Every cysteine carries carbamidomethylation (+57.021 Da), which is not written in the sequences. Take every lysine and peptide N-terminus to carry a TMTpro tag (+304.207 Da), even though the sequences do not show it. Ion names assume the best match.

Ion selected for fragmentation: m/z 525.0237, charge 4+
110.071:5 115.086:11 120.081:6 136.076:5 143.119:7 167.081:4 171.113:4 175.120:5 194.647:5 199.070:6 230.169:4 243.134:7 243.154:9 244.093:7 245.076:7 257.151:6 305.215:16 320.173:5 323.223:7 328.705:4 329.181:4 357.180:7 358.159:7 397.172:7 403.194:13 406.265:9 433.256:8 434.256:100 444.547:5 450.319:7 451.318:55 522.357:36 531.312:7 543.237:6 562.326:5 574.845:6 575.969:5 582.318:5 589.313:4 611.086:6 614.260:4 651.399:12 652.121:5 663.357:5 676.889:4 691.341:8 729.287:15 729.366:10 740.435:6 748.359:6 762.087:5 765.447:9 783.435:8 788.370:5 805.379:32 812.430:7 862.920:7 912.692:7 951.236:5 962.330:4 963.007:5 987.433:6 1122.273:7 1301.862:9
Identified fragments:
- y1, 451.318
- y2, 522.357
- y3, 651.399
- y4, 765.447
- b1, 434.256
- b2, 531.312
- b3, 691.341
- b4, 748.359
- b5, 805.379
- a1, 406.265
- internal-GL-CO, 143.119
- internal-GL, 171.113
- internal-LE, 243.134
- internal-NE, 244.093
- internal-ED, 245.076
- internal-LED, 358.159
- internal-PCGGLE, 614.260
- intact tag, 305.215
Proposed peptides:
1. EPCGGLEDAVNEAK - 0.99
Modifications: only the fixed ones
Chemical formula: C76[13C]14H147N19[15N]4O31S
Theoretical neutral mass: 2096.0705 Da
Mass error: -2.3 ppm
Matched intensity: 54%
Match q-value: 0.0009
Source protein: Collagen alpha-1(VI) chain (COL6A1, P12109)
Taxon: Homo sapiens
Precursor neutral mass: 2096.066 Da

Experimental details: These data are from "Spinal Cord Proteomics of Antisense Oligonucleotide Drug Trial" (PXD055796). organism=Homo sapiens. Experimental condition: run type: fraction series; material: spinal cord tissue; extract: high-pH reversed-phase peptide fraction; fraction: 43. Cleavage enzyme: trypsin. Fragmentation by HCD; spectra measured on Orbitrap Astral.